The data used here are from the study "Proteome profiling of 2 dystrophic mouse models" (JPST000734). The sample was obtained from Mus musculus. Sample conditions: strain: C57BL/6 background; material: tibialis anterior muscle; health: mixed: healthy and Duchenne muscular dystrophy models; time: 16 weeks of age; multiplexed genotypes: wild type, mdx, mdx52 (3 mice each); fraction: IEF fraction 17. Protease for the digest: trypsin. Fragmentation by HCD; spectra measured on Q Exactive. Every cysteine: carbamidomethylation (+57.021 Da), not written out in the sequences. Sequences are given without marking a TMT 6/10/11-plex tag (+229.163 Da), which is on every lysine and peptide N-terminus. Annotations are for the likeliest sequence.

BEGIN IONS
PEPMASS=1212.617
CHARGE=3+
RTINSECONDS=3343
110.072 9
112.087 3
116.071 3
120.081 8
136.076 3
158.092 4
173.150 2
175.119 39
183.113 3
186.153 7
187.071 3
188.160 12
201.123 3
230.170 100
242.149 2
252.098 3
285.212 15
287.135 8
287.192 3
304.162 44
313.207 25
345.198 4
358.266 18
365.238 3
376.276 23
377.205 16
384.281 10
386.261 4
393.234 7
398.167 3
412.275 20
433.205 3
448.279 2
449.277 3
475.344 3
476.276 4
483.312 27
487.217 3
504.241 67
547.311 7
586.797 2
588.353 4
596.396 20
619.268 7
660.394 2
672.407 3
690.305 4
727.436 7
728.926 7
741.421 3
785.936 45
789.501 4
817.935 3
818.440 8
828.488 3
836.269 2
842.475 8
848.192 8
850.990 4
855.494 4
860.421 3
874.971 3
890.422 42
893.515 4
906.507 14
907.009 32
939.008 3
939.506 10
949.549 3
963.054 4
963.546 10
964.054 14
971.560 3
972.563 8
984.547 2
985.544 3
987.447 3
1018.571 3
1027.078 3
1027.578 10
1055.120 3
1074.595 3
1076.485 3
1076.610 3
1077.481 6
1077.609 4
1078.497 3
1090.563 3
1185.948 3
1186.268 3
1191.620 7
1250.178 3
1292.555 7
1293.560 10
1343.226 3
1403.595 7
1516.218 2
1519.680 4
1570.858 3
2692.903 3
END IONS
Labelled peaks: immonium R-NH3 = 112.087; y1-NH3 = 158.092; y1 = 175.119; cleaved tag = 230.170; y2-NH3 = 287.135; y2 = 304.162; b1 = 377.205; b2-CH4SO = 412.275; y3 = 433.205; a2 = 448.279; b2 = 476.276; b3-CH4SO = 483.312; y4-NH3 = 487.217; y4 = 504.241; b3 = 547.311; b4-CH4SO = 596.396; y5 = 619.268; b4 = 660.394; y6 = 690.305; b5-CH4SO = 727.436; b10++ = 817.935; b6-CH4SO = 855.494; y8 = 890.422; y10 = 1076.485; y12 = 1292.555; y12 M+1 = 1293.560; y13-NH3 = 1403.595; y14 = 1519.680; b10-CH4SO = 1570.858
Best hit: M[Oxidation]VALMQEKNDLQLQVQSEADSLADAEER
Confidence in the match: very high
Modifications: oxidation on M1 | Share of listed intensity explained: 51% | Bond coverage: 15 of 27 | From protein: Myosin-1 (Myh1, Q5SX40) | Neutral mass: 3634.829 Da | Order not shown by the fragments: M5-D10, L11-Q14, V15-Q16, S17-E18, A19-D20, S21-L22